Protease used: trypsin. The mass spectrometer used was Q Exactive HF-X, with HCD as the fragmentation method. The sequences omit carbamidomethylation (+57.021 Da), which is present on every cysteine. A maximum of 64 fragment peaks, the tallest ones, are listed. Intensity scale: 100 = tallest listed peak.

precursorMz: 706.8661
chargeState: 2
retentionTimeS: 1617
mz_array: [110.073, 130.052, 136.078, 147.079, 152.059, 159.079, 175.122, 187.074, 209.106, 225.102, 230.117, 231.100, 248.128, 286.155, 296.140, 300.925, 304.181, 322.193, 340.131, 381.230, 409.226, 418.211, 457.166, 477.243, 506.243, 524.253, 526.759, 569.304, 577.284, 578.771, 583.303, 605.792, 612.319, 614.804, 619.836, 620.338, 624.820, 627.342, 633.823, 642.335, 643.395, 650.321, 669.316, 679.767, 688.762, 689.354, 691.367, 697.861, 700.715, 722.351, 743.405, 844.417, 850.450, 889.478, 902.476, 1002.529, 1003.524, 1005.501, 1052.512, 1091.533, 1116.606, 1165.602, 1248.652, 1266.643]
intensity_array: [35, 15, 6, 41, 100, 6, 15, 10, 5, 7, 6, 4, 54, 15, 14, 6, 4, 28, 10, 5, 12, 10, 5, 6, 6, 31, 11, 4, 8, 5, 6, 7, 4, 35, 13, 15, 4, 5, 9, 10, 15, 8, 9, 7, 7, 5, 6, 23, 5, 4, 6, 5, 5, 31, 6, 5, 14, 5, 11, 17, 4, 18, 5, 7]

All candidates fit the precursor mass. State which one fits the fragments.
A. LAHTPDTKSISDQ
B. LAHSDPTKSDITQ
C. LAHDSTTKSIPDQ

Final answer: B, LAHSDPTKSDITQ. The matched b and y ions number 7 for A, 18 for B and 9 for C.

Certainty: confident, 99%
Marked peaks: H immonium 110.073; y1-NH3 130.052; y1 147.079; int AH 209.106; int HS 225.102; y2-H2O 230.117; y2-NH3 231.100; y2 248.128; int AHS 296.140; b3-H2O 304.181; b3 322.193; int HSD 340.131; a4 381.230; b4 409.226; b5-H2O 506.243; b5 524.253; b10++ 526.759; b11++ 583.303; y11-H2O++ 605.792; y11++ 614.804; b12-H2O++ 624.820; b12++ 633.823; y12++ 650.321; y6 691.367; precursor-H2O++ 697.861; b7 722.351; b8 850.450; y8 889.478; b10 1052.512; y10 1091.533; b11 1165.602; b12-H2O 1248.652; b12 1266.643